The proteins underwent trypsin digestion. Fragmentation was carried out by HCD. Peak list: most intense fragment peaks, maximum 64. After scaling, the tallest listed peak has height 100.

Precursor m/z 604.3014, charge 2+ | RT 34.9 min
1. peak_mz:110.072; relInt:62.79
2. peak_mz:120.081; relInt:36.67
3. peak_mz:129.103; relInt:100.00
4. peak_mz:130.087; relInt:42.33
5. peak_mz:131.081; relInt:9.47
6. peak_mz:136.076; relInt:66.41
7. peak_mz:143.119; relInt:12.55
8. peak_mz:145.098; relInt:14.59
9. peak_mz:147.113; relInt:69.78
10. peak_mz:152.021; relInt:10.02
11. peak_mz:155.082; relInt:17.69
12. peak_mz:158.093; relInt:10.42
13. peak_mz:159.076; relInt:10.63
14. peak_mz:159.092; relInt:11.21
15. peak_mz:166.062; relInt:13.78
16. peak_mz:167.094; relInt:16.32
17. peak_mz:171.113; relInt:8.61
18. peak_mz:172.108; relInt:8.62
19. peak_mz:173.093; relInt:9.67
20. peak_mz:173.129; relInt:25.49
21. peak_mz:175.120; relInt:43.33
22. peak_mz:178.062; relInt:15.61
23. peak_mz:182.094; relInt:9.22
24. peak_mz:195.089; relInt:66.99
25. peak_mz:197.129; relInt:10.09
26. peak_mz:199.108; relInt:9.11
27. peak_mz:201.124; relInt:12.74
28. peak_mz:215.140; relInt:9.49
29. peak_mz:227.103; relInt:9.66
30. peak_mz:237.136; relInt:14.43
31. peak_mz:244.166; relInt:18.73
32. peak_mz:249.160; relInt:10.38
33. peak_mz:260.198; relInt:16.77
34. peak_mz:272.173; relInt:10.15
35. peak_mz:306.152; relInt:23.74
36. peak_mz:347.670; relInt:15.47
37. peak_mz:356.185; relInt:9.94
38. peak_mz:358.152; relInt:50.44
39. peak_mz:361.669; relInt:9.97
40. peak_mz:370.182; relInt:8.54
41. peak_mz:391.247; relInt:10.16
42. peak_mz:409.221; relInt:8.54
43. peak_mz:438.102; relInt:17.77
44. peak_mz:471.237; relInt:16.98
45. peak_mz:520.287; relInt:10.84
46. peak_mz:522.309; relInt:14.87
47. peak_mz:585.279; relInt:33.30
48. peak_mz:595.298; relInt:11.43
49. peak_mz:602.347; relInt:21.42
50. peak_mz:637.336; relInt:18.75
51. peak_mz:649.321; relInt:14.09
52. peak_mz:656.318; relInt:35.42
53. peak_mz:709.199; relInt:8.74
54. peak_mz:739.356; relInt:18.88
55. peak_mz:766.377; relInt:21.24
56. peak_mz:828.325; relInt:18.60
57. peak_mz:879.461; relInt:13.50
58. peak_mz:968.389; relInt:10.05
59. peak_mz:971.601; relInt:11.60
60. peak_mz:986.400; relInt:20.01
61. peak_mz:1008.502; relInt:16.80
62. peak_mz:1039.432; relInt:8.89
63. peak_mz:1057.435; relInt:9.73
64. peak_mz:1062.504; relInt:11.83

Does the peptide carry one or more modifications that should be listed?
Modifications to report: none.

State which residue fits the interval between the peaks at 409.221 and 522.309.
The separation is 113.088, consistent with leucine or isoleucine (L/I) at residue mass 113.084.

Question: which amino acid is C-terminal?
Arginine, symbol R.

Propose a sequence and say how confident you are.
- QAELEDIYAR [0.99]

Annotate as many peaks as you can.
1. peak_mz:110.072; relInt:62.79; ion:?
2. peak_mz:120.081; relInt:36.67; ion:?
3. peak_mz:129.103; relInt:100.00; ion:?
4. peak_mz:130.087; relInt:42.33; ion:?
5. peak_mz:131.081; relInt:9.47; ion:?
6. peak_mz:136.076; relInt:66.41; ion:Y immonium
7. peak_mz:143.119; relInt:12.55; ion:?
8. peak_mz:145.098; relInt:14.59; ion:?
9. peak_mz:147.113; relInt:69.78; ion:?
10. peak_mz:152.021; relInt:10.02; ion:?
11. peak_mz:155.082; relInt:17.69; ion:?
12. peak_mz:158.093; relInt:10.42; ion:y1-NH3
13. peak_mz:159.076; relInt:10.63; ion:?
14. peak_mz:159.092; relInt:11.21; ion:?
15. peak_mz:166.062; relInt:13.78; ion:?
16. peak_mz:167.094; relInt:16.32; ion:?
17. peak_mz:171.113; relInt:8.61; ion:?
18. peak_mz:172.108; relInt:8.62; ion:a2
19. peak_mz:173.093; relInt:9.67; ion:?
20. peak_mz:173.129; relInt:25.49; ion:?
21. peak_mz:175.120; relInt:43.33; ion:y1
22. peak_mz:178.062; relInt:15.61; ion:?
23. peak_mz:182.094; relInt:9.22; ion:b2-H2O
24. peak_mz:195.089; relInt:66.99; ion:?
25. peak_mz:197.129; relInt:10.09; ion:?
26. peak_mz:199.108; relInt:9.11; ion:?
27. peak_mz:201.124; relInt:12.74; ion:?
28. peak_mz:215.140; relInt:9.49; ion:?
29. peak_mz:227.103; relInt:9.66; ion:?
30. peak_mz:237.136; relInt:14.43; ion:?
31. peak_mz:244.166; relInt:18.73; ion:?
32. peak_mz:249.160; relInt:10.38; ion:?
33. peak_mz:260.198; relInt:16.77; ion:?
34. peak_mz:272.173; relInt:10.15; ion:?
35. peak_mz:306.152; relInt:23.74; ion:?
36. peak_mz:347.670; relInt:15.47; ion:?
37. peak_mz:356.185; relInt:9.94; ion:?
38. peak_mz:358.152; relInt:50.44; ion:?
39. peak_mz:361.669; relInt:9.97; ion:?
40. peak_mz:370.182; relInt:8.54; ion:?
41. peak_mz:391.247; relInt:10.16; ion:?
42. peak_mz:409.221; relInt:8.54; ion:y3
43. peak_mz:438.102; relInt:17.77; ion:?
44. peak_mz:471.237; relInt:16.98; ion:?
45. peak_mz:520.287; relInt:10.84; ion:?
46. peak_mz:522.309; relInt:14.87; ion:y4
47. peak_mz:585.279; relInt:33.30; ion:?
48. peak_mz:595.298; relInt:11.43; ion:precursor-H2O^2
49. peak_mz:602.347; relInt:21.42; ion:?
50. peak_mz:637.336; relInt:18.75; ion:y5
51. peak_mz:649.321; relInt:14.09; ion:?
52. peak_mz:656.318; relInt:35.42; ion:?
53. peak_mz:709.199; relInt:8.74; ion:?
54. peak_mz:739.356; relInt:18.88; ion:?
55. peak_mz:766.377; relInt:21.24; ion:y6
56. peak_mz:828.325; relInt:18.60; ion:?
57. peak_mz:879.461; relInt:13.50; ion:y7
58. peak_mz:968.389; relInt:10.05; ion:?
59. peak_mz:971.601; relInt:11.60; ion:?
60. peak_mz:986.400; relInt:20.01; ion:?
61. peak_mz:1008.502; relInt:16.80; ion:y8
62. peak_mz:1039.432; relInt:8.89; ion:?
63. peak_mz:1057.435; relInt:9.73; ion:?
64. peak_mz:1062.504; relInt:11.83; ion:?

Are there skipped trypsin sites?
Missed cleavages: none.

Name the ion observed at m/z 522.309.
The peak at m/z 522.309 is assigned to y4, which represents the last 4 residues (IYAR), charge 1+.